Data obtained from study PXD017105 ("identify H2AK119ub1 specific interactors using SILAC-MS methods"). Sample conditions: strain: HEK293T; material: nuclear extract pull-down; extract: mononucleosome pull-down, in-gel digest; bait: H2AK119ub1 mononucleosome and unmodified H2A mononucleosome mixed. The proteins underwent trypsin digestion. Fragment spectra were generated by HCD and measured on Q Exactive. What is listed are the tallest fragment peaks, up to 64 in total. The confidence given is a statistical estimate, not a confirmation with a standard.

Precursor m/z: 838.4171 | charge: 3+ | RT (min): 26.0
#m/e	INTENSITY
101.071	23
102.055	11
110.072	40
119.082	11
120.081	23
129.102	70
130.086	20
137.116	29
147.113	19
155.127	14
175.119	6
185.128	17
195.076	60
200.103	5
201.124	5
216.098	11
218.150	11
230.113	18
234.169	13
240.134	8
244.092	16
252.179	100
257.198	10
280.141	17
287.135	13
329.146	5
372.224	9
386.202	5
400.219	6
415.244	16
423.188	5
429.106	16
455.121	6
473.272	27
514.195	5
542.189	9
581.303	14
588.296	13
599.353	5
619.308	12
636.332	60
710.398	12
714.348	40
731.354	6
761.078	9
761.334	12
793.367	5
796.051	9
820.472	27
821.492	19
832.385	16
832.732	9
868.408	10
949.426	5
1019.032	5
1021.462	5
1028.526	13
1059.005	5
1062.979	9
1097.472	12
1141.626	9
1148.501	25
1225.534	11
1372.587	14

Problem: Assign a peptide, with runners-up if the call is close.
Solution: KKDQVTAQEIFQDNHE[Methyl]DGPTAK (strong)

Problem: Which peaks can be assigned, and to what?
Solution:
147.113	y1
218.150	y2
473.272	y5
588.296	y6
731.354	y7
868.408	y8
1097.472	y10
1225.534	y11
1372.587	y12
257.198	b2
129.102	b2(2+)
372.224	b3
599.353	b5
1028.526	b9
1141.626	b10
130.086	y1-NH3
201.124	y2-NH3
949.426	y17-NH3(2+)
1062.979	y19-NH3(2+)
636.332	b11-NH3(2+)
832.732	parent-NH3(3+)
329.146	internal AQE
400.219	internal QVTA
101.071	imm(Q)
102.055	imm(E)
110.072	imm(H)
120.081	imm(F)